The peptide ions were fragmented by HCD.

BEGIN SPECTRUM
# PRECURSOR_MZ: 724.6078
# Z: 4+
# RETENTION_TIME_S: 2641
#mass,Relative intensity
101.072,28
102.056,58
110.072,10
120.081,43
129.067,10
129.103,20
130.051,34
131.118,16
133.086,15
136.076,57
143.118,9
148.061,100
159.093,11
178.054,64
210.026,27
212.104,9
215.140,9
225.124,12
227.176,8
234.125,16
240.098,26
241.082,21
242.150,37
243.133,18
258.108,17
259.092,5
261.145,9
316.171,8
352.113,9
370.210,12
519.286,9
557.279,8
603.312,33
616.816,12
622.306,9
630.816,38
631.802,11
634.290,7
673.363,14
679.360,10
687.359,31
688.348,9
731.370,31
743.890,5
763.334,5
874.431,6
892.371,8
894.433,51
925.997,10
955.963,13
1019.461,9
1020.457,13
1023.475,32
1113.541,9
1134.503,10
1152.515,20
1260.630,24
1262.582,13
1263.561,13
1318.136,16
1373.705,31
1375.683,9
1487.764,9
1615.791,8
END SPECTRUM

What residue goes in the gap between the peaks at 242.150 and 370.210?
gap=128.060; residue=glutamine (Q); residue mass=128.059

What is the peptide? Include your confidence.
LQQLFNHTMFILEQEEYQREGIE
Reliability: confident, 99%

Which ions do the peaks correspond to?
101.072 is imm. Q | 102.056 is imm. E | 110.072 is imm. H | 120.081 is imm. F | 130.051 is y1-18 | 136.076 is imm. Y | 148.061 is y1 | 225.124 is b2-17 | 227.176 is internal IL | 240.098 is internal EQ-18 | 241.082 is internal EE-18 | 242.150 is b2 | 243.133 is y2-18 | 258.108 is internal EQ | 259.092 is internal EE | 261.145 is y2 | 370.210 is b3 | 557.279 is b9(2+) | 603.312 is y5 | 622.306 is b10-17(2+) | 630.816 is b10(2+) | 687.359 is b11(2+) | 731.370 is y6 | 894.433 is y7 | 1023.475 is y8 | 1134.503 is y9-18 | 1152.515 is y9 | 1260.630 is b10 | 1263.561 is y10-17 | 1318.136 is b21(2+) | 1373.705 is b11

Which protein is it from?
Myosin-10 (MYH10, P35580), residues 483 to 505; the same sequence is also encoded elsewhere (other genes: 2).

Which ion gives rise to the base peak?
m/z 148.061 corresponds to y1, i.e. the last residue (E), charge 1+.